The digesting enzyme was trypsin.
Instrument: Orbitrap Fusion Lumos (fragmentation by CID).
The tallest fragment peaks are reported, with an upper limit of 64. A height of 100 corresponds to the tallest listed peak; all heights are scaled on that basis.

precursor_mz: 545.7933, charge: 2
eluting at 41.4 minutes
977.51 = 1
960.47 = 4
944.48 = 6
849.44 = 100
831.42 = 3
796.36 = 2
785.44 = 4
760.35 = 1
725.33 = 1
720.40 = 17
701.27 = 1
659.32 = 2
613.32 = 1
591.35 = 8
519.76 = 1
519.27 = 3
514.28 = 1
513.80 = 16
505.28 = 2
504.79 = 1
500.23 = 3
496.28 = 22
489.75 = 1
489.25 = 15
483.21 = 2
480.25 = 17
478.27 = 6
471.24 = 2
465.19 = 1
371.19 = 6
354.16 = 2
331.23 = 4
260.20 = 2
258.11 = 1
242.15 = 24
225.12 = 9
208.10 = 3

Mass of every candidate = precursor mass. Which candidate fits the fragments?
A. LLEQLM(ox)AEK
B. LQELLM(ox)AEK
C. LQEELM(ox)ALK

Answer: C
Ion matches (b and y): 3 for A, 7 for B and 13 for C.

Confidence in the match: high
Annotation:
- b2-NH3+, 225.12
- b2+, 242.15
- QE internal, 258.11
- y2+, 260.20
- y3+, 331.23
- b3-NH3+, 354.16
- b3+, 371.19
- y4+, 478.27
- y8-H2O++, 480.25
- y8++, 489.25
- b4+, 500.23
- precursor-CH4SO++, 513.80
- y5+, 591.35
- b5+, 613.32
- y6+, 720.40
- b6+, 760.35
- y7-CH4SO+, 785.44
- y7-H2O+, 831.42
- y7+, 849.44
- b8+, 944.48
- y8-NH3+, 960.47